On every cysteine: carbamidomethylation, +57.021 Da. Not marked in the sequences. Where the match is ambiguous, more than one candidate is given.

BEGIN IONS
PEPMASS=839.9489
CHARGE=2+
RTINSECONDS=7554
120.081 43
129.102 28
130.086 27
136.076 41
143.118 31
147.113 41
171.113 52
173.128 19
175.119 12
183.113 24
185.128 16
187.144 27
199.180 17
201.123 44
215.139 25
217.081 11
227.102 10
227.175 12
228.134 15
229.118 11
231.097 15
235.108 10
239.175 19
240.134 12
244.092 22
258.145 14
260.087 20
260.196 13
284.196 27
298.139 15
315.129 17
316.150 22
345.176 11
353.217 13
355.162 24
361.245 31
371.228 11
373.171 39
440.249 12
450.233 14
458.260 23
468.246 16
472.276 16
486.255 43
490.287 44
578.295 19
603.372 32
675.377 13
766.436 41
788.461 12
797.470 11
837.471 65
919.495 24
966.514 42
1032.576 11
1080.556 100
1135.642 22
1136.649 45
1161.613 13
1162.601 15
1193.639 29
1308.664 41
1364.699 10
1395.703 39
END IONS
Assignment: LGLSDINEAYIETLK 0.99
Modified residues: none; Formula: C75H123N17O26; Theoretical neutral mass: 1677.8825 Da; Intensity explained: 74%; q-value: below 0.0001; Measured neutral mass: 1677.883 Da; Order not fixed by the main ion series: L1-G2
Fragment annotation: 129.102 (y1-H2O), 130.086 (y1-NH3), 136.076 (imm(Y)), 143.118 (a2), 147.113 (y1), 171.113 (b2), 173.128 (internal LS-CO), 183.113 (internal LS-H2O), 187.144 (internal TL-CO), 201.123 (internal LS), 215.139 (internal TL), 228.134 (internal IN), 229.118 (internal DI), 231.097 (internal ET), 235.108 (internal AY), 240.134 (internal GLS-H2O), 244.092 (internal NE), 258.145 (internal GLS), 260.196 (y2), 284.196 (b3), 298.139 (internal LSD-H2O), 315.129 (internal NEA), 316.150 (internal LSD), 353.217 (b4-H2O), 361.245 (y3), 371.228 (b4), 373.171 (internal GLSD), 458.260 (a5), 468.246 (b5-H2O), 472.276 (y4-H2O), 486.255 (b5), 490.287 (y4), 603.372 (y5), 766.436 (y6), 837.471 (y7), 966.514 (y8), 1080.556 (y9), 1193.639 (y10), 1308.664 (y11), 1395.703 (y12)

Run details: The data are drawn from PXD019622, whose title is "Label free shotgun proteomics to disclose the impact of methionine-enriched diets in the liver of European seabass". The sample was prepared from Dicentrarchus labrax. Conditions of this sample: material: liver; time: 85 days of feeding. Protein digestion was performed with trypsin. The data come from Q Exactive.